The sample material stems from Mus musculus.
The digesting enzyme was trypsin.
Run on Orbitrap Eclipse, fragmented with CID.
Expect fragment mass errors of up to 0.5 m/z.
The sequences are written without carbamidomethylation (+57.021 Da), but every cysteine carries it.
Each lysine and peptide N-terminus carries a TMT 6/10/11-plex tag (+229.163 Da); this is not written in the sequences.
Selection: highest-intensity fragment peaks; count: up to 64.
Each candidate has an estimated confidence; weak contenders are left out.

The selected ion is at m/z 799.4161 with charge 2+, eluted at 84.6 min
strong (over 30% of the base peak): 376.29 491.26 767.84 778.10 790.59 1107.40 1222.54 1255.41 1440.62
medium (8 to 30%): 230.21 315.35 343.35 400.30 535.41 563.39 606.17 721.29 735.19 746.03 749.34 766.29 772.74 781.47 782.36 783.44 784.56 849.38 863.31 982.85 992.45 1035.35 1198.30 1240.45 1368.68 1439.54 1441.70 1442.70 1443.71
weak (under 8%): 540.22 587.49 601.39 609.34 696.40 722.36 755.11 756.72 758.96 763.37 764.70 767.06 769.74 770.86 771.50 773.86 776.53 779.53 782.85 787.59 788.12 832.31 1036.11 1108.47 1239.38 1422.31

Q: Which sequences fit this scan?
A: IGYWNEDDK [99%]

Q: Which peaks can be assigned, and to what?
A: b8 at 1222.54, b7 at 1107.40, y1 at 376.29, y8 at 1255.41, y2 at 491.26, prec-H2O++ at 790.59, y5 at 849.38, b3 at 563.39, y6 at 1035.35, b4 at 749.34, a4 at 721.29, b1 at 343.35, b2 at 400.30, y4 at 735.19, y3 at 606.17, b6 at 992.45, y7 at 1198.30, b5 at 863.31, a3 at 535.41, a1 at 315.35, y5-NH3 at 832.31, b7 13C at 1108.47

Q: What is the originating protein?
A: Glutamate receptor 1 (Gria1, P23818), residues 379 to 387.

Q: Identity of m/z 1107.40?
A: m/z 1107.40 is assigned as b7, that is, the first 7 residues (IGYWNED), charge 1+.

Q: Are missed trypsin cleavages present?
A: No, none.